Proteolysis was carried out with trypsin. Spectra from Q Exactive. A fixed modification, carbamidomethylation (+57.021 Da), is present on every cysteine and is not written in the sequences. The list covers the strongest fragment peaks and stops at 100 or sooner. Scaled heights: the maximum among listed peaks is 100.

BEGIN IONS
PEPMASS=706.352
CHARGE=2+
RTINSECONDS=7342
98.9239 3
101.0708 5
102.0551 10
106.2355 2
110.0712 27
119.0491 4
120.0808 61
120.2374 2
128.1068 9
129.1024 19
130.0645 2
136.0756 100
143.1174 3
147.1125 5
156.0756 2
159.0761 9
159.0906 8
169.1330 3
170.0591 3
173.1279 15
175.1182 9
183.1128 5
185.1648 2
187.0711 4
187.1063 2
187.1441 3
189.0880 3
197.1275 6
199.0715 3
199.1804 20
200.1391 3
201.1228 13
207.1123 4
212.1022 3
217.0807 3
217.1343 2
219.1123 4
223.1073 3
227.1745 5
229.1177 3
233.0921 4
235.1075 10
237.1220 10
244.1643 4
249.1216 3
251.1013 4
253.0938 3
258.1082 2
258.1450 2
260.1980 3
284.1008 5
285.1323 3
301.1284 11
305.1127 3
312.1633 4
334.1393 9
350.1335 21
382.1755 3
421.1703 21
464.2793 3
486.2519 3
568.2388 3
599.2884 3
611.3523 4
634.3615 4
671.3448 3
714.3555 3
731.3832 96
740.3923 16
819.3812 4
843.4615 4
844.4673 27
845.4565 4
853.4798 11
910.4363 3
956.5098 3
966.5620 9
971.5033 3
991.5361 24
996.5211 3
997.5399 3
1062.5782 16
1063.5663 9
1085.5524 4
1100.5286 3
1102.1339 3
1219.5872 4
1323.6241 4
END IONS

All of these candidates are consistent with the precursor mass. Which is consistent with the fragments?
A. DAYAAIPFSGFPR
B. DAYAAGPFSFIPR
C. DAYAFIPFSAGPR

C
Ion types: b and y; matched: 6 for A, 6 for B and 9 for C.

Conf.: very high, 99%
Matched peaks:
  175.1182 y1
  731.3832 y7
  844.4673 y8
  991.5361 y9
  1062.5782 y10
  187.0711 b2
  350.1335 b3
  421.1703 b4
  568.2388 b5
  312.1633 y3-NH3
  714.3555 y7-NH3
  1219.5872 b12-H2O
  159.0761 a2
  207.1123 int AY-CO
  219.1123 int AF
  235.1075 int AY
  382.1755 int YAF
  120.0808 imm. F
  136.0756 imm. Y